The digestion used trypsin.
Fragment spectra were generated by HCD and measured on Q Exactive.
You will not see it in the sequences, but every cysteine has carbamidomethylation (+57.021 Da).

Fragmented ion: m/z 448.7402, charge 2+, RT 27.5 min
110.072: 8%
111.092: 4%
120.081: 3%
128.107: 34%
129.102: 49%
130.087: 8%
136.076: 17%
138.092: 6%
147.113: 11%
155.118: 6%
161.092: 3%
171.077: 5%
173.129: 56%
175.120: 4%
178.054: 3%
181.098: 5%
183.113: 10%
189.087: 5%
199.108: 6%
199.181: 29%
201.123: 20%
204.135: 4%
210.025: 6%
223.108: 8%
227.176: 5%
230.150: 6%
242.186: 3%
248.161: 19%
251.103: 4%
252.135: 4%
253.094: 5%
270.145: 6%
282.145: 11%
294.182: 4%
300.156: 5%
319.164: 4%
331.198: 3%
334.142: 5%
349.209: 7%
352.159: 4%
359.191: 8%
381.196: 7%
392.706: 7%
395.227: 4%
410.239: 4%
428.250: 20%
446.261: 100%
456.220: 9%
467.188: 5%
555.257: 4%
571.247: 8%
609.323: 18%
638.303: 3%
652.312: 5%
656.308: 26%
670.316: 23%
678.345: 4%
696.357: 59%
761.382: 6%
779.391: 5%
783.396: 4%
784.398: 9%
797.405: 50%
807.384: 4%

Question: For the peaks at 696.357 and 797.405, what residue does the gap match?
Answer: The gap comes to 101.048. The residue that fits is threonine (T), residue mass 101.048.

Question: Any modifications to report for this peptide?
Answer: No, there is none to report.

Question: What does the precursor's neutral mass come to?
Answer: 895.466 Da, which is the difference m/z − 1.00728 multiplied by 2.

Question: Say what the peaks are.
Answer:
  147.113 y1
  248.161 y2
  349.209 y3
  446.261 y4
  609.323 y5
  696.357 y6
  797.405 y7
  201.123 b2
  129.102 y1-H2O
  130.087 y1-NH3
  230.150 y2-H2O
  331.198 y3-H2O
  428.250 y4-H2O
  678.345 y6-H2O
  779.391 y7-H2O
  183.113 b2-H2O
  270.145 b3-H2O
  173.129 a2
  161.092 internal TS-CO
  171.077 internal TS-H2O
  181.098 internal PT-H2O
  189.087 internal TS
  199.108 internal PT
  223.108 internal SY-CO
  251.103 internal SY
  282.145 internal PTT-H2O
  300.156 internal PTT
  136.076 Imm-Y

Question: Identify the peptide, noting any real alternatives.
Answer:
- VTSYPTTK	0.99